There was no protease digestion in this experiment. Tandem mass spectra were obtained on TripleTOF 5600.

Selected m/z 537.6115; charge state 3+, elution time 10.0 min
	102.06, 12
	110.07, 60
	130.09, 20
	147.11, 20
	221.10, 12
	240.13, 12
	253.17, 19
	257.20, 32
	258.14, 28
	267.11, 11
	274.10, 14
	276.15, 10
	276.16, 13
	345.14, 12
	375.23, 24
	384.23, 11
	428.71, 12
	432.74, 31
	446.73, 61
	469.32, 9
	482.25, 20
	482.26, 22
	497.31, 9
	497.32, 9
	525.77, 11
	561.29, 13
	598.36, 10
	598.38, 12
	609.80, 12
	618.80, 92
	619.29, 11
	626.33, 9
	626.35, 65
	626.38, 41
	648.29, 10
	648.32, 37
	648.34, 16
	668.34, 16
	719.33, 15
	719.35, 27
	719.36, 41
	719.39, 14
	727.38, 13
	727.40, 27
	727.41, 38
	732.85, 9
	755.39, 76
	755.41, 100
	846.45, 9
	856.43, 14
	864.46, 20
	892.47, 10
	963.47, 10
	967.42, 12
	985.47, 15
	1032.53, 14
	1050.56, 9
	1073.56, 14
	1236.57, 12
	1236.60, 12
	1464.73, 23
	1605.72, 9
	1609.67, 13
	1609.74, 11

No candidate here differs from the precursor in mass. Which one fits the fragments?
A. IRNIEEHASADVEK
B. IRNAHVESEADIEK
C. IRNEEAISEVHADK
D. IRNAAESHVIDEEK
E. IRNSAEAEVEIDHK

Choice A, IRNIEEHASADVEK.

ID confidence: confident, 99%
Annotated peaks:
147.11,y1+ +K
276.16,y2+ +E
375.23,y3+ +V
561.29,y5+ +AD
648.32,y6+ +S
719.36,y7+ +A
856.43,y8+ +H
428.71,y8++
985.47,y9+ +E
384.23,b3+ +IRN
497.32,b4+ +I
626.35,b5+ +E
755.41,b6+ +E
892.47,b7+ +H
446.73,b7++
963.47,b8+ +A
482.25,b8++
1050.56,b9+ +S
525.77,b9++
1236.60,b11+ +AD
618.80,b11++
668.34,b12++ +V
1464.73,b13+ +E
732.85,b13++
130.09,y1-NH3+
258.14,y2-H2O+
967.42,y9-H2O+
253.17,b2-NH3+
1032.53,b9-H2O+
609.80,b11-H2O++
727.41,a6+
864.46,a7+
267.11,int(EH)
274.10,int(SAD)
345.14,int(ASAD)
102.06,Imm-E
110.07,Imm-H
619.29,b11++ 13C